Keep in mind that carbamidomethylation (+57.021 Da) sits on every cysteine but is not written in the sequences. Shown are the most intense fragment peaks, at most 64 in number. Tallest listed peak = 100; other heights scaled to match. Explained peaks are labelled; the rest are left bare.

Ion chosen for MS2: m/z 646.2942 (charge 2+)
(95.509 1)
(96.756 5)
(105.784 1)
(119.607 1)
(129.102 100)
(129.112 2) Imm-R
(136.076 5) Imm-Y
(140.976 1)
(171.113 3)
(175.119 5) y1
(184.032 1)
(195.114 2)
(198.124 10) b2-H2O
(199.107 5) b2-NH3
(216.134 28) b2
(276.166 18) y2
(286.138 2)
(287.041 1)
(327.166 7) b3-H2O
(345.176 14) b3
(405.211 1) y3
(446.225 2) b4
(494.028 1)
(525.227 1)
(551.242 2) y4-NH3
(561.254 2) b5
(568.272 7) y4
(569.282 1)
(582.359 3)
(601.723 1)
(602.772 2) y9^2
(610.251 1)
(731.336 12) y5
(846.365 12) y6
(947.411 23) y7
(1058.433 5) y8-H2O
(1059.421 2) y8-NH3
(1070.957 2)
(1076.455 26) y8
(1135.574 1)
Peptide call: SKETDYYETR [0.99]
Modified residues: none
Elemental formula: C55H82N14O22
Theoretical neutral mass: 1290.5728 Da
Error: +0.8 ppm
Share of listed intensity explained: 59%
Cleavages seen: 9 of 9
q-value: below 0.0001
Protein match: Methyltransferase type 11 domain-containing protein (TRIADDRAFT_57054, B3S0H9)
Neutral mass: 1290.574 Da
Stretches of unproven order: none

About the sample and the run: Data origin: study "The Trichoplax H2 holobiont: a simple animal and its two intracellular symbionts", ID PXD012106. Organism(s): Trichoplax sp. H2. Sample conditions: material: whole animals. Digestion was done with trypsin. Acquired on Q Exactive with HCD.